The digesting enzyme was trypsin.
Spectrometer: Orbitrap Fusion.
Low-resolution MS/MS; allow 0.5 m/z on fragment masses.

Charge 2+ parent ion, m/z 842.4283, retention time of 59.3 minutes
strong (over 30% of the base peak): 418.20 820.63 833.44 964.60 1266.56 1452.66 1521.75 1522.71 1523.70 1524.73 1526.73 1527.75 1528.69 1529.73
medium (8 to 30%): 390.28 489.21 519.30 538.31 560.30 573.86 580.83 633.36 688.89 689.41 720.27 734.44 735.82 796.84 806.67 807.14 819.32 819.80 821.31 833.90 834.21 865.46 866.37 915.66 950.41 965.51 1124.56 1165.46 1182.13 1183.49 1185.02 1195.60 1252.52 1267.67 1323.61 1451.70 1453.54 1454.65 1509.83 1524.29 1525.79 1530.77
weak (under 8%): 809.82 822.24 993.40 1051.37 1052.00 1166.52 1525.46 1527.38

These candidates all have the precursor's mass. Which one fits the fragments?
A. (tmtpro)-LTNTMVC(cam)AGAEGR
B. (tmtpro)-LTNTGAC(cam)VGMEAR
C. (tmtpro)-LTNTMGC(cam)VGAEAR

A fits best. A count of matched b and y ions gives 20 for A, 10 for B and 11 for C.

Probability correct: 99%
Peak identities: a1 at 390.28, b1 at 418.20, y5 at 489.21, b2 at 519.30, y6 at 560.30, b3 at 633.36, y7 at 720.27, b4 at 734.44, y8 at 819.32, precursor-H2O^2 at 833.44, b5 at 865.46, b5 M+1 at 866.37, y9 at 950.41, b6 at 964.60, b6 M+1 at 965.51, y10 at 1051.37, b7 at 1124.56, y11 at 1165.46, y11 M+1 at 1166.52, b8 at 1195.60, b9 at 1252.52, y12 at 1266.56, y12 M+1 at 1267.67, b10 at 1323.61, b11 at 1452.66, b11 M+1 at 1453.54, b12 at 1509.83